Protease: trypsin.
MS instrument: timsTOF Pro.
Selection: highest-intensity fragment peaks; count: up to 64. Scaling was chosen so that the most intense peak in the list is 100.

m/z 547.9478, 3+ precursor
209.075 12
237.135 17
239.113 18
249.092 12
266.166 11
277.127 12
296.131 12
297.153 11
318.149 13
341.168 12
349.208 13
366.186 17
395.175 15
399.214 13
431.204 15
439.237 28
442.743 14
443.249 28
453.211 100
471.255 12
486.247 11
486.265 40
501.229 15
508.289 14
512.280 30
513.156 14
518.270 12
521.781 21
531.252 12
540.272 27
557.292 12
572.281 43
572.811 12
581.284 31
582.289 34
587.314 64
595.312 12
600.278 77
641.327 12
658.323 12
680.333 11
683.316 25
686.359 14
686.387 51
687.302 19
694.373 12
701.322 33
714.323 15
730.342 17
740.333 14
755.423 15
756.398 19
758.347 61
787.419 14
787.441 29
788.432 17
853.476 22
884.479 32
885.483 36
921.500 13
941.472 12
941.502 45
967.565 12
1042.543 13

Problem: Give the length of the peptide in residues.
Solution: A total of 15 residues.

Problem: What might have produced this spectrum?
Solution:
#1 HVTDFTGPTVTHTTK 99%

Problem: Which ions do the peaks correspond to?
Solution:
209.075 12 unknown
237.135 17 b2
239.113 18 internal TH
249.092 12 unknown
266.166 11 unknown
277.127 12 unknown
296.131 12 unknown
297.153 11 unknown
318.149 13 unknown
341.168 12 unknown
349.208 13 y3
366.186 17 unknown
395.175 15 unknown
399.214 13 unknown
431.204 15 unknown
439.237 28 unknown
442.743 14 y8++
443.249 28 unknown
453.211 100 b4
471.255 12 y9++
486.247 11 unknown
486.265 40 y4
501.229 15 unknown
508.289 14 unknown
512.280 30 unknown
513.156 14 unknown
518.270 12 unknown
521.781 21 y10++
531.252 12 unknown
540.272 27 unknown
557.292 12 unknown
572.281 43 a5
572.811 12 unknown
581.284 31 unknown
582.289 34 unknown
587.314 64 y5
595.312 12 y11++
600.278 77 b5
641.327 12 unknown
658.323 12 unknown
680.333 11 unknown
683.316 25 b6-H2O
686.359 14 unknown
686.387 51 y6
687.302 19 unknown
694.373 12 unknown
701.322 33 b6
714.323 15 unknown
730.342 17 unknown
740.333 14 b7-H2O
755.423 15 unknown
756.398 19 unknown
758.347 61 b7
787.419 14 unknown
787.441 29 y7
788.432 17 unknown
853.476 22 unknown
884.479 32 y8
885.483 36 unknown
921.500 13 unknown
941.472 12 unknown
941.502 45 y9
967.565 12 unknown
1042.543 13 y10

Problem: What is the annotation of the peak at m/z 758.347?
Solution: The annotation at m/z 758.347 is b7, which stands for the first 7 residues (HVTDFTG), charge 1+.